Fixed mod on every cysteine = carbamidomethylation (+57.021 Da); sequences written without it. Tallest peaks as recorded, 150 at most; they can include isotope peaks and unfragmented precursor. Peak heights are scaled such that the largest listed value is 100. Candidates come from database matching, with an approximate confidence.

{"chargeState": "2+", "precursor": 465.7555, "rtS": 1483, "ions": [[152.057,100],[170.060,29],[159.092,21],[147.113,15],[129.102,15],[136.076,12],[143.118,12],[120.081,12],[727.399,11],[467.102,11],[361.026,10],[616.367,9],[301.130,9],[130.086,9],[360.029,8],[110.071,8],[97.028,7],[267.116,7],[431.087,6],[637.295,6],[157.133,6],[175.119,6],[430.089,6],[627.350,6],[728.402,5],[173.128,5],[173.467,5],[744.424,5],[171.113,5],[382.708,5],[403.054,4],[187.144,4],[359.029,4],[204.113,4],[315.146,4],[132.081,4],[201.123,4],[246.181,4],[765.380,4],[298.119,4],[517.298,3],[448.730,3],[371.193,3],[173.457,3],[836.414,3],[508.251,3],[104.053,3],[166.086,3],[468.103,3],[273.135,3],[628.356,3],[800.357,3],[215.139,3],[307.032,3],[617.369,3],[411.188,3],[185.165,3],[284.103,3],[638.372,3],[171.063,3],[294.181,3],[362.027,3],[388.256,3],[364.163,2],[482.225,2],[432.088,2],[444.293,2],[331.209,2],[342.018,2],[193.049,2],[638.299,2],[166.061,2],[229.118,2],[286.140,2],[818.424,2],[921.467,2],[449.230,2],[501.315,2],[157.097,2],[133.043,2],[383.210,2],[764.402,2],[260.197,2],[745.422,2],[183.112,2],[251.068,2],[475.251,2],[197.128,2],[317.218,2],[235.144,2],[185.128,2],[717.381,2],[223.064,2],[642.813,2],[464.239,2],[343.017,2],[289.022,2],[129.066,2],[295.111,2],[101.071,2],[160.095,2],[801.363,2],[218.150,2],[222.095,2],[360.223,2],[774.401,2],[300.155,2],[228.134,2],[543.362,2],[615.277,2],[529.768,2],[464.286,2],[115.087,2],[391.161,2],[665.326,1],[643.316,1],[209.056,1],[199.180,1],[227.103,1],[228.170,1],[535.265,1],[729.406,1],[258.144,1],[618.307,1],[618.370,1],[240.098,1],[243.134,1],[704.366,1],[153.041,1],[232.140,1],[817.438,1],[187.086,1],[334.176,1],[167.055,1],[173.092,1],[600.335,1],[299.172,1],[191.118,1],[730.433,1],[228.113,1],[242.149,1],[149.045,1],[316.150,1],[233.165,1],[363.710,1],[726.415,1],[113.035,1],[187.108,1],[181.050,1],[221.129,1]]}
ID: WQVEQLK
P(correct): 75%
Lower-ranked matches: WQVEAAVK (15%)
The fragments do not clearly separate these candidates.
Explained peaks, assuming the first:
imm(Q): 101.071
y1-H2O: 129.102
y1-NH3: 130.086
y1: 147.113
imm(W): 159.092
imm(W) M+1: 160.095
y2: 260.197
b2-NH3: 298.119
b2: 315.146
b2 M+1: 316.150
y6-H2O(2+): 363.710
y3: 388.256
y4: 517.298
y5: 616.367
y5 M+1: 617.369
y5 M+2: 618.370
y6-H2O: 726.415
y6-NH3: 727.399
y6-NH3 M+1: 728.402
y6-NH3 M+2: 729.406
y6: 744.424
y6 M+1: 745.422

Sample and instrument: The sample was digested using trypsin. Run on Orbitrap Fusion, fragmented with HCD.